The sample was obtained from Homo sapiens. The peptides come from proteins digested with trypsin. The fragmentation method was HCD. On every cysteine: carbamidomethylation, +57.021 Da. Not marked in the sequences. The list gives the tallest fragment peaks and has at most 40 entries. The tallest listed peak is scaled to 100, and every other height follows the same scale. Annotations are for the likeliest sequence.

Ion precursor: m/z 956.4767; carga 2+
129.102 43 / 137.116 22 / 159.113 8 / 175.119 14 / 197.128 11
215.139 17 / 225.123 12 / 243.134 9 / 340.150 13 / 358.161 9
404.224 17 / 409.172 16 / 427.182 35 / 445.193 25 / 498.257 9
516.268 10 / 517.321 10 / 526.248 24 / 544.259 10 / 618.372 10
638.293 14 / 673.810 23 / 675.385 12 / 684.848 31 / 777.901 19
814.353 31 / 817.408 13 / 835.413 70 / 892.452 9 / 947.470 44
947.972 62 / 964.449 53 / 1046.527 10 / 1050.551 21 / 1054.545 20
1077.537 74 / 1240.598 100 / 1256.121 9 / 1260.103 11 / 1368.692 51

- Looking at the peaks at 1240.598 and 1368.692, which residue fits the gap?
  Peak-to-peak difference 128.094; matches lysine (K), residue mass 128.095.

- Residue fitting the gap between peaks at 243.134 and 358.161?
  Observed 115.027, residue mass 115.027, matched to aspartate (D).

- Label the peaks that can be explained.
  - 1240.598: y10
- 1077.537: b9
- 835.413: b7
- 947.972: parent-NH3++
- 964.449: y8
- 1368.692: y11
- 947.470: parent-H2O++
- 427.182: b4-H2O
- 684.848: y11++
- 445.193: b4
- 526.248: b5-H2O
- 777.901: y13++
- 215.139: a2
- 404.224: y3
- 175.119: y1
- 340.150: b3-H2O
- 817.408: b7-H2O
- 225.123: b2-H2O
- 544.259: b5
- 516.268: a5
- 358.161: b3
- 243.134: b2

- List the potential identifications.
  EIDSVKYLECSALTQR - secure